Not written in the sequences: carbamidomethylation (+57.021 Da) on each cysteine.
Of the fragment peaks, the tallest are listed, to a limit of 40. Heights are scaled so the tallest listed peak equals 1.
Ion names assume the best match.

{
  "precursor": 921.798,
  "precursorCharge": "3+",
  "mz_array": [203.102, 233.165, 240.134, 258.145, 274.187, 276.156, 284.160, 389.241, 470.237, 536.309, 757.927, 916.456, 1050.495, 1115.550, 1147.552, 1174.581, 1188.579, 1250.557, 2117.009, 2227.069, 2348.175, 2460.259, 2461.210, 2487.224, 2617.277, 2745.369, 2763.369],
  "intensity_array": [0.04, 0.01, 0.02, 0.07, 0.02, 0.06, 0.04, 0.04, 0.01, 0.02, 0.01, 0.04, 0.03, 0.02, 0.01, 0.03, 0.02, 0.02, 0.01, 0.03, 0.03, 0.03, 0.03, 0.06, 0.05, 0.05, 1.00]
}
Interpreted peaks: 203.102 (b2) | 258.145 (y2-H2O) | 276.156 (y2) | 284.160 (b3-H2O) | 389.241 (y3) | 536.309 (y4) | 1050.495 (b18++) | 1174.581 (y19++) | 1250.557 (b11) | 2348.175 (y19) | 2617.277 (b22) | 2763.369 (parent)
Suggested sequence: TTVNPMGYDRDRPEQLPEKFIEK, 0.90
Mods: none
Calculated monoisotopic mass: 2762.3698 Da
Matched intensity: 79%
Backbone bonds with an ion: 8 of 22
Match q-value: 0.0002
Order not fixed by the main ion series: V3-N4, P5-D11, R12-E18

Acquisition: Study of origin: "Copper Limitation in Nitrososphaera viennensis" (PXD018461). The biological source of the sample is Nitrososphaera viennensis EN76. Biomass filtered, bead-beating lysis, TRIzol protein extraction, methanol/acetone wash, in-solution Lys-C/trypsin digestion, desalting; 0.5 µg peptides on EASY-Spray C18, label-free DDA HCD on Q Exactive Plus. Recorded for this sample: strain: EN76; material: cells; treatment: copper limitation (TETA chelator); time: 13 days; extract: TRIzol protein extract. The protein sample was treated with trypsin for digestion. Instrument of acquisition: Q Exactive Plus. The software merged each recognised isotope cluster into one peak at charge 1.